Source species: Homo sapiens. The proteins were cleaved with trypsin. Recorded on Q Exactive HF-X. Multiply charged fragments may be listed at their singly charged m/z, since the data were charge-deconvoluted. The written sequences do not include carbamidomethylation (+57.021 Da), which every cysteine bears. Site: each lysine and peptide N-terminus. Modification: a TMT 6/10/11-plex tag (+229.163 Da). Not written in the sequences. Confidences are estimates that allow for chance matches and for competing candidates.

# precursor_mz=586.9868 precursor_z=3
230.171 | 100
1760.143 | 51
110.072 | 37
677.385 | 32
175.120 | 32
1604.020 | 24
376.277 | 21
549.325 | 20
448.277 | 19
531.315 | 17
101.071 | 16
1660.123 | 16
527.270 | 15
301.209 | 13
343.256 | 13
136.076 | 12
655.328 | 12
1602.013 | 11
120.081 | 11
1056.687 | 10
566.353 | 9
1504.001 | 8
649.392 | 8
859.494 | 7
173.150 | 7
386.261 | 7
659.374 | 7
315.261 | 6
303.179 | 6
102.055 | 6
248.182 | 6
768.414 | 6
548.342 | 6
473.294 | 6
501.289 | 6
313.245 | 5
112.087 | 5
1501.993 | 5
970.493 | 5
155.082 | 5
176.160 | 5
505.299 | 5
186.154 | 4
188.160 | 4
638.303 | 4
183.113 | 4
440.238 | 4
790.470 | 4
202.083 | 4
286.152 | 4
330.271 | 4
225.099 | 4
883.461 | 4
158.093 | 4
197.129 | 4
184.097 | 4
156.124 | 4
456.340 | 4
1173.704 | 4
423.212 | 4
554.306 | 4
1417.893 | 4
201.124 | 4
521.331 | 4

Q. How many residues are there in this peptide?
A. Residues: 13.

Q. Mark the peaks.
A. 175.120 -> y1+, 303.179 -> y2+, 440.238 -> y3+, 527.270 -> y4+, 655.328 -> y5+, 768.414 -> y6+, 301.209 -> b1+, 448.277 -> b2+, 549.325 -> b3+, 677.385 -> b4+, 790.470 -> b5+, 158.093 -> y1-NH3+, 286.152 -> y2-NH3+, 423.212 -> y3-NH3+, 638.303 -> y5-NH3+, 531.315 -> b3-H2O+, 659.374 -> b4-H2O+, 859.494 -> b6-H2O+, 521.331 -> a3+, 649.392 -> a4+, 101.071 -> imm(Q), 110.072 -> imm(H), 112.087 -> imm(R-NH3), 120.081 -> imm(F), 230.171 -> whole tag

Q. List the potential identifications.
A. AFTQLSNLQSHQR 99%

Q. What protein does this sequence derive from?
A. Zinc finger protein 362 (ZNF362, Q5T0B9), residues 321 to 333.

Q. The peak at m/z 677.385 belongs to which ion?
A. The ion observed at m/z 677.385 is b4+. It represents the first 4 residues (AFTQ), charge 1+.